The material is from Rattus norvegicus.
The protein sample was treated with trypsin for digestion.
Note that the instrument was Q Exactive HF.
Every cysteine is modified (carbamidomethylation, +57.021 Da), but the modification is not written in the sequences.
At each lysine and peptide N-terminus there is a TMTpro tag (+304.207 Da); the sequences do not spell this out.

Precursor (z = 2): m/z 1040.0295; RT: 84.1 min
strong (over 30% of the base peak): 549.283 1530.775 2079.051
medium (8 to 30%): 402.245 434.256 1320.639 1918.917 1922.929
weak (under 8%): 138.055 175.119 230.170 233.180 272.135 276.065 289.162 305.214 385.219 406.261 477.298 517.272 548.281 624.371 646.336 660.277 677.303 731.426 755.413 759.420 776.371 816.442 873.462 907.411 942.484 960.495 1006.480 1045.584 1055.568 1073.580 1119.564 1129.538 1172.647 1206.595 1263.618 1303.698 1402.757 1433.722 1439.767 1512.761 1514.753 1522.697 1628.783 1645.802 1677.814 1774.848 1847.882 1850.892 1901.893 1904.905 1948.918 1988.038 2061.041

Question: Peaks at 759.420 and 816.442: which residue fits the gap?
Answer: Here the gap is 57.022, a match for glycine (G) with its residue mass of 57.021.

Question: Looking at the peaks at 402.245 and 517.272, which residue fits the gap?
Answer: Here the gap is 115.027, a match for aspartate (D) with its residue mass of 115.027.

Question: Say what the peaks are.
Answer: [(175.12, "y1+ +R"), (289.16, "y2+ +N"), (402.25, "y3+ +I"), (517.27, "y4+ +D"), (677.30, "y5+ +C"), (776.37, "y6+ +V"), (907.41, "y7+ +M"), (1006.48, "y8+ +V"), (1119.56, "y9+ +L"), (1206.60, "y10+ +S"), (1263.62, "y11+ +G"), (1320.64, "y12+ +G"), (1433.72, "y13+ +L"), (1530.78, "y14+ +P"), (1645.80, "y15+ +D"), (434.26, "b1+ +E"), (549.28, "b2+ +D"), (646.34, "b3+ +P"), (759.42, "b4+ +L"), (816.44, "b5+ +G"), (873.46, "b6+ +G"), (960.50, "b7+ +S"), (1073.58, "b8+ +L"), (1172.65, "b9+ +V"), (1303.70, "b10+ +M"), (1402.76, "b11+ +V"), (1677.81, "b13+ +CD"), (272.14, "y2-NH3+"), (385.22, "y3-NH3+"), (660.28, "y5-NH3+"), (1512.76, "y14-H2O+"), (1628.78, "y15-NH3+"), (942.48, "b7-H2O+"), (1055.57, "b8-H2O+"), (406.26, "a1+"), (731.43, "a4+"), (1045.58, "a8+"), (2079.05, "parent+"), (276.07, "CD internal"), (305.21, "cleaved tag")]

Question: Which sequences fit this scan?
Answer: EDPLGGSLVMVCDINR
Estimated probability: 99%

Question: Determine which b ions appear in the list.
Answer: b1, b2, b3, b4, b5, b6, b7, b8, b9, b10, b11 and b13.

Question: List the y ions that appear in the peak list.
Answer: y1, y2, y3, y4, y5, y6, y7, y8, y9, y10, y11, y12, y13, y14 and y15.

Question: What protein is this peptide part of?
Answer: 2-methoxy-6-polyprenyl-1,4-benzoquinol methylase, mitochondrial (Coq5, Q4G064), residues 159 to 174; the same sequence is also encoded elsewhere (other genes: 1).

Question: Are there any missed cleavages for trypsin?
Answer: No missed sites.